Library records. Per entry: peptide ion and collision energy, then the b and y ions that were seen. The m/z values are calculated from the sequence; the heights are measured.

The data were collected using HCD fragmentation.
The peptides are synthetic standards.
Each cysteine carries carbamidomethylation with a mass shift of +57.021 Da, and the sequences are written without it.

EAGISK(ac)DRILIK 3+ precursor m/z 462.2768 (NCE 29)
507.8189: 100 [y8++];
592.8717: 28 [y10++];
147.1128: 11 [y1];
464.3029: 8 [y7++];
260.1969: 6 [y2];
564.3610: 6 [y9++];
628.3903: 4 [y11++];
379.2502: 3 [y6++];
642.4661: 2 [y5];
757.4930: 2 [y6];
1014.6306: 2 [y8];
201.0870: 1 [b2];
373.2809: 1 [y3]

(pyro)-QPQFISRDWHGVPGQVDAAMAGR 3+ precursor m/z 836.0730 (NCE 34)
1072.5204: 100 [y11];
668.3151: 52 [b11++];
576.2922: 44 [y6];
955.4632: 39 [b8];
337.1506: 37 [b3];
1141.5425: 30 [b9];
639.8044: 26 [b10++];
691.3192: 22 [y7];
175.1190: 16 [y1];
790.3876: 16 [y8];
975.4677: 16 [y10];
536.7639: 13 [y11++];
484.2191: 12 [b4];
1228.6102: 12 [y13];
505.2551: 8 [y5];
1434.6913: 7 [b12];
434.2180: 6 [y4];
717.8493: 6 [b12++];
597.3031: 5 [b5];
918.4462: 5 [y9];
1335.6229: 5 [b11];
209.0921: 4 [b2];
303.1775: 4 [y3];
840.4363: 4 [b7];
232.1404: 3 [y2];
1171.5889: 3 [y12];
683.3383: 2 [y14++];
684.3351: 2 [b6];
1149.5635: 2 [y21++]

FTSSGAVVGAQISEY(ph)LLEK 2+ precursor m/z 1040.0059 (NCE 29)
1330.6290: 100 [y11];
1429.6974: 57 [y12];
961.4278: 37 [y7];
650.3144: 22 [b7];
1074.5118: 19 [y8];
1528.7659: 17 [y13];
1273.6075: 14 [y10];
551.2460: 12 [b6];
745.3532: 11 [y5];
749.3828: 11 [b8];
502.3235: 9 [y4];
1202.5704: 8 [y9];
874.3958: 5 [y6];
249.1234: 4 [b2];
276.1554: 4 [y2];
877.4414: 4 [b10];
389.2395: 3 [y3];
1599.8030: 3 [y14];
1656.8245: 3 [y15];
715.3524: 2 [y12++]

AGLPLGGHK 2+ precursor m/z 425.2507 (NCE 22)
608.3515: 100 [y6];
304.6794: 75 [y6++];
242.1499: 18 [b3];
361.2214: 15 [y7++];
398.2146: 7 [y4];
389.7321: 6 [y8++];
511.2987: 5 [y5];
129.0659: 2 [b2];
147.1128: 2 [y1];
339.2027: 2 [b4];
703.3886: 2 [b8];
721.4355: 2 [y7];
778.4570: 2 [y8]

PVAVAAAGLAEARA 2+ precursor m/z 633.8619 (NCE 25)
900.4897: 100 [y10];
268.1656: 70 [b3];
829.4526: 66 [y9];
1070.5953: 64 [y12];
687.3784: 61 [y7];
367.2340: 56 [b4];
758.4155: 51 [y8];
197.1284: 44 [b2];
438.2711: 37 [b5];
999.5582: 36 [y11];
509.3082: 32 [b6];
580.3453: 32 [b7];
589.3380: 30 [b13++];
517.2729: 19 [y5];
630.3569: 13 [y6];
446.2358: 11 [y4];
317.1932: 9 [y3];
637.3668: 9 [b8];
750.4509: 7 [b9];
950.5306: 5 [b11];
1169.6637: 5 [y13];
821.4880: 4 [b10]

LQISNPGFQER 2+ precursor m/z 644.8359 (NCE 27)
242.1499: 100 [b2];
733.3628: 81 [y6];
1047.5217: 67 [y9];
934.4377: 61 [y8];
847.4057: 20 [y7];
355.2340: 16 [b3];
636.3100: 14 [y5];
579.2885: 11 [y4];
432.2201: 5 [y3];
175.1190: 4 [y1];
367.1850: 4 [y6++];
442.2660: 4 [b4];
556.3090: 4 [b5];
588.2938: 4 [y10++];
304.1616: 3 [y2];
524.2645: 3 [y9++];
424.2065: 1 [y7++]

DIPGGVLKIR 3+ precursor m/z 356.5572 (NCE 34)
742.4934: 100 [y7];
420.2767: 64 [y8++];
175.1190: 40 [y1];
529.3820: 40 [y4];
371.7503: 29 [y7++];
416.2980: 29 [y3];
685.4719: 26 [y6];
288.2030: 21 [y2];
229.1183: 12 [b2];
343.2396: 10 [y6++];
628.4504: 7 [y5];
265.1947: 5 [y4++]

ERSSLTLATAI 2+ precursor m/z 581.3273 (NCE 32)
787.4308: 100 [b7];
674.3468: 98 [b6];
858.4680: 90 [b8];
959.5156: 51 [b9];
203.1390: 48 [y2];
132.1019: 46 [y1];
1030.5527: 33 [b10];
573.2991: 19 [b5];
480.2614: 15 [b9++];
394.2191: 14 [b7++];
304.1867: 11 [y3];
429.7376: 10 [b8++];
337.6770: 6 [b6++]

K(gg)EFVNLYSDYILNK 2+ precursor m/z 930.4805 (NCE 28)
1242.6365: 100 [y10];
1015.5095: 83 [y8];
1488.7733: 71 [y12];
374.2398: 63 [y3];
618.3246: 62 [b4];
372.1878: 58 [b2];
519.2562: 57 [b3];
852.4462: 54 [y7];
261.1557: 53 [y2];
1341.7048: 47 [y11];
845.4516: 40 [b6];
1128.5935: 37 [y9];
650.3872: 27 [y5];
1008.5149: 24 [b7];
487.3239: 21 [y4];
1486.7213: 20 [b11];
732.3675: 19 [b5];
1373.6372: 19 [b10];
1210.5739: 14 [b9];
765.4141: 13 [y6];
1599.8053: 13 [b12];
1617.8159: 13 [y13];
147.1128: 11 [y1];
687.3223: 6 [b10++];
1095.5469: 6 [b8];
605.7906: 5 [b9++];
743.8643: 3 [b11++];
857.4278: 2 [b13++];
1713.8483: 2 [b13];
504.7611: 1 [b7++];
744.8903: 1 [y12++]

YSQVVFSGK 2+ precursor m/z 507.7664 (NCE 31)
537.3031: 100 [y5];
636.3715: 96 [y6];
851.4622: 96 [y8];
438.2347: 90 [y4];
764.4301: 67 [y7];
291.1663: 57 [y3];
251.1026: 46 [b2];
204.1343: 22 [y2];
379.1612: 20 [b3];
478.2296: 12 [b4];
577.2980: 8 [b5];
382.7187: 7 [y7++];
147.1128: 6 [y1];
426.2347: 5 [y8++];
269.1552: 4 [y5++]